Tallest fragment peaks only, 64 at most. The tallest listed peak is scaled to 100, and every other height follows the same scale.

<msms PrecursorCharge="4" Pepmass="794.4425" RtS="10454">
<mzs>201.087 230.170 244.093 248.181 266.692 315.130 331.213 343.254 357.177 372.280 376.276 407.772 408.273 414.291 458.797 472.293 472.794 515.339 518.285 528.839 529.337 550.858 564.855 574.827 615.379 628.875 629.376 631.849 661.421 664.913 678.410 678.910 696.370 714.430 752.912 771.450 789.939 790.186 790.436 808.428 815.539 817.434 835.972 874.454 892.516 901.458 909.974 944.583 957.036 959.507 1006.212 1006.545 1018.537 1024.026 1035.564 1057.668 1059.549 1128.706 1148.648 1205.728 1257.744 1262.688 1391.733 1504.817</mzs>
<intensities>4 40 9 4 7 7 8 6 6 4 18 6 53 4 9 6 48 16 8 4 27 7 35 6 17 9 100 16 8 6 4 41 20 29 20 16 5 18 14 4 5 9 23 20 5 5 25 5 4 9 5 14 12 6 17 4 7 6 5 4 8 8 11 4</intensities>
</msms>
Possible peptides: {"(tmt)-LK(tmt)DEIAEVANEIENLGSTEERK(tmt)": "99%"}
Calculated mass: 3173.7388 Da | Intensity explained: 87% | Bonds covered: 17 of 21 | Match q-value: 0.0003 | Protein: Cytohesin-1 (CYTH1, Q15438) | Location: 37-58 | Order not shown by the fragments: K2-D3, G16-E19
Matched peaks:
201.087  int(AE)
230.170  whole tag
244.093  int(NE)
266.692  y2²⁺
315.130  int(ANE)
331.213  y3²⁺
343.254  b1
357.177  int(NEI)
376.276  y1
408.273  b3²⁺
472.794  b4²⁺
518.285  y7²⁺
529.337  b5²⁺
564.855  b6²⁺
574.827  y8²⁺
629.376  b7²⁺
631.849  y9²⁺
661.421  y3
678.910  b8²⁺
696.370  y10²⁺
714.430  b9²⁺
752.912  y11²⁺
771.450  b10²⁺
789.939  prec-H2O⁴⁺
790.186  prec-NH3⁴⁺
790.436  prec-NH3⁴⁺ 13C
808.428  y12-H2O²⁺
815.539  b3
817.434  y12²⁺
835.972  b11²⁺
874.454  y13²⁺
892.516  b12²⁺
901.458  y14-NH3²⁺
909.974  y14²⁺
944.583  b4
957.036  b13²⁺
959.507  y15²⁺
1018.537  y7-NH3
1024.026  y16²⁺
1035.564  y7
1057.668  b5
1059.549  y17²⁺
1128.706  b6
1148.648  y8
1257.744  b7
1262.688  y9
1391.733  y10
1504.817  y11

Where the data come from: Sample origin: Homo sapiens. Experimental condition: material: lung tissue; clinical group: never-smoker lung adenocarcinoma without EGFR or ALK alteration; extract: tryptic peptides, high-pH reversed-phase fraction, global proteome; fraction: 12. The proteins had been digested by trypsin. Recorded with HCD fragmentation (instrument: Q Exactive).